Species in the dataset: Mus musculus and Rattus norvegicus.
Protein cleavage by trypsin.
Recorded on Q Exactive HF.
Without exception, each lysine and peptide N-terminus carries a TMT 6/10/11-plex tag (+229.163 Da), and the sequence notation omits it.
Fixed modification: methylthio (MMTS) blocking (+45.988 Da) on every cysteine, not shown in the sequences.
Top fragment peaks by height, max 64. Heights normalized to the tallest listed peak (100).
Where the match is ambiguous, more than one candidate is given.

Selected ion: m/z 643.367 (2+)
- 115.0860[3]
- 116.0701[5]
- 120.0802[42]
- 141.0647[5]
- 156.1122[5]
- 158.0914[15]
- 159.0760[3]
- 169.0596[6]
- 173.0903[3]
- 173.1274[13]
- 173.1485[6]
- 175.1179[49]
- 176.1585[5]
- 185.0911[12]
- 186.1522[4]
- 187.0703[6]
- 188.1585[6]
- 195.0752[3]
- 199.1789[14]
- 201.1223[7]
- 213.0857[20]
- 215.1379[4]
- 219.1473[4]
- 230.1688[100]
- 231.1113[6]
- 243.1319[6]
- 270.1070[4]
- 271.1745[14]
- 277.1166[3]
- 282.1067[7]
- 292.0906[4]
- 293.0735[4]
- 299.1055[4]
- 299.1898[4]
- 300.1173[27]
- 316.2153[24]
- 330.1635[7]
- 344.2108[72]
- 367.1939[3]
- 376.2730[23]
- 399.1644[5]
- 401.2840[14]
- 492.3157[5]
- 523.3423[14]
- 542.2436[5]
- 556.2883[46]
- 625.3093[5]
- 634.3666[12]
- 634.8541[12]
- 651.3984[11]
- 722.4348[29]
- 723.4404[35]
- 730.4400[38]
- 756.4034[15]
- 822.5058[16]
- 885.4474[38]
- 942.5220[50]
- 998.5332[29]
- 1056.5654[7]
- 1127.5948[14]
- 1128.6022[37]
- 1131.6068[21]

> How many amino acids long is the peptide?
9 residues long.

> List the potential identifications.
  NPDSLELIR, probability 99%

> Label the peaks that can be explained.
158.0914 y1-NH3+; 173.1274 SL-CO internal; 175.1179 y1+; 185.0911 PD-CO internal; 201.1223 SL internal; 213.0857 PD internal; 215.1379 LE-CO internal; 230.1688 cleaved tag; 243.1319 LE internal; 271.1745 y2-NH3+; 282.1067 PDS-H2O internal; 300.1173 PDS internal; 316.2153 a1+; 330.1635 SLE internal; 344.2108 b1+; 401.2840 y3+; 542.2436 PDSLE internal; 556.2883 b3+; 625.3093 b4-H2O+; 634.8541 p-NH3++; 730.4400 y6+; 756.4034 b5+; 885.4474 b6+; 942.5220 y8+; 998.5332 b7+